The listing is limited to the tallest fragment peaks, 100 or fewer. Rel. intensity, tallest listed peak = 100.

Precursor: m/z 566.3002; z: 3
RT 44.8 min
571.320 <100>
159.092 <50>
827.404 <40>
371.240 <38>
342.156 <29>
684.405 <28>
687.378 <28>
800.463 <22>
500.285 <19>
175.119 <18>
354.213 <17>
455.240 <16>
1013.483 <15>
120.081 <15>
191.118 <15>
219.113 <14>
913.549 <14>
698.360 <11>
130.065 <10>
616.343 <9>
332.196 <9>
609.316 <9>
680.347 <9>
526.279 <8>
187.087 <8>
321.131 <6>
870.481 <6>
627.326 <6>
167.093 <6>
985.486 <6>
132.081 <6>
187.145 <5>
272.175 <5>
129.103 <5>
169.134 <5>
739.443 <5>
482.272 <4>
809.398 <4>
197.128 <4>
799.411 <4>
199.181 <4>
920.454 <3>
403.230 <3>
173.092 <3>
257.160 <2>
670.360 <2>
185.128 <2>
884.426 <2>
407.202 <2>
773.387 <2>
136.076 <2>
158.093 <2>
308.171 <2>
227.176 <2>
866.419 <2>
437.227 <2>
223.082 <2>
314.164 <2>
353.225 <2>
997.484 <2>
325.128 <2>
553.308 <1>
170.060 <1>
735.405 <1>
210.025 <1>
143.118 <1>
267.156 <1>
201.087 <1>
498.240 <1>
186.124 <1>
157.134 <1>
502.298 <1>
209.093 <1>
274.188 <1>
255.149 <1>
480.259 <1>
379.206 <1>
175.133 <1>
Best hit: [Carbamidomethyl]-FHLATAEWIAEPVR (0.55) / FH[Carbamidomethyl]LATAEWIAEPVR (0.20)
Measured neutral mass: 1695.879 Da
Interpreted peaks, taking the likeliest candidate: immonium F 120.081 | internal-LA-CO 157.134 | y1-NH3 158.093 | immonium W 159.092 | internal-PV-CO 169.134 | internal-AT 173.092 | y1 175.119 | internal-LA 185.128 | y3(2+) 186.124 | internal-PV 197.128 | internal-AE 201.087 | y2-NH3 257.160 | y2 274.188 | b5(2+) 314.164 | b2 342.156 | y3-NH3 354.213 | y3 371.240 | b3-H2O 437.227 | b3 455.240 | y4-H2O 482.272 | b8-H2O(2+) 498.240 | y4 500.285 | b4 526.279 | y5-H2O 553.308 | y5 571.320 | b5-H2O 609.316 | b5 627.326 | b6-H2O 680.347 | y6 684.405 | b6 698.360 | a7 799.411 | b7-H2O 809.398 | b7 827.404 | y7 870.481 | a8 985.486 | b8 1013.483

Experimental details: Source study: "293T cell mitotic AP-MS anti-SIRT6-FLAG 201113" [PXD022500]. Sample: Homo sapiens. Conditions of this sample: strain: HEK293T; material: cells; treatment: paclitaxel (mitotic arrest); time: mitosis; medium: DMEM with 10% fetal bovine serum; extract: anti-FLAG immunoprecipitation, in-gel digest. Proteins were digested with trypsin. Fragment spectra were generated by HCD and measured on Q Exactive HF.